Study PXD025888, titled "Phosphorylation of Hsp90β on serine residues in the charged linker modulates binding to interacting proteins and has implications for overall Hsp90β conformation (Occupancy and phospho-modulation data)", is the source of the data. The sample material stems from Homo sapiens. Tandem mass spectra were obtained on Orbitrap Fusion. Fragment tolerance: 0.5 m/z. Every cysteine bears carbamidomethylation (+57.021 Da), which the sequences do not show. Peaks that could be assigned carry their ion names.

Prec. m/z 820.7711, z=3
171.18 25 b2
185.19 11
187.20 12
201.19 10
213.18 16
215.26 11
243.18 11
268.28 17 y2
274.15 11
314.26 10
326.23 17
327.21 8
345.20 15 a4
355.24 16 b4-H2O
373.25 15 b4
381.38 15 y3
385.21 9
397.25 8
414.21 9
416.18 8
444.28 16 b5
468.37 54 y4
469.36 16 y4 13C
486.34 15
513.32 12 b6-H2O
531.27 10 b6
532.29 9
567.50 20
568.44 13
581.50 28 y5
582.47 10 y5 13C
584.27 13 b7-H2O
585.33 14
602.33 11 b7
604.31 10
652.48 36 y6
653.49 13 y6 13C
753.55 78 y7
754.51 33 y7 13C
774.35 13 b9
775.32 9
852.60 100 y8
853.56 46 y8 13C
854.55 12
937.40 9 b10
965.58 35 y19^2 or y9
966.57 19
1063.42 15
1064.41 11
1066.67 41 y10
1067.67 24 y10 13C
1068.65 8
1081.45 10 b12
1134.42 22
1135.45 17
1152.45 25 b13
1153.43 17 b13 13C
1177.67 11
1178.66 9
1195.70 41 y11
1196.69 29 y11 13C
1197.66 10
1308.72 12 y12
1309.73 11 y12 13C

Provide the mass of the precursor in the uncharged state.
2459.291 Da, where the mass equals 3 times (m/z − 1.00728).

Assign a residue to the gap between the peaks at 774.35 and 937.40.
Delta = 163.05; match: tyrosine (Y) (residue mass 163.06).

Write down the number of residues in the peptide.
25 residues in total.

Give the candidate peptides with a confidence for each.
AVSDASAGDYGSAIETLVTAISLIK(+8)
Estimated confidence: confident

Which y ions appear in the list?
y2, y3, y4, y5, y6, y7, y8, y10, y11 and y12.

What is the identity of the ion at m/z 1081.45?
It is b12 at m/z 1081.45: the first 12 residues (AVSDASAGDYGS), charge 1+.

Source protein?
Cleavage and polyadenylation specificity factor subunit 6 (CPSF6, Q16630), residues 432 to 456.

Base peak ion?
You are looking at y8 at m/z 852.60, which corresponds to the last 8 residues (VTAISLIK), charge 1+.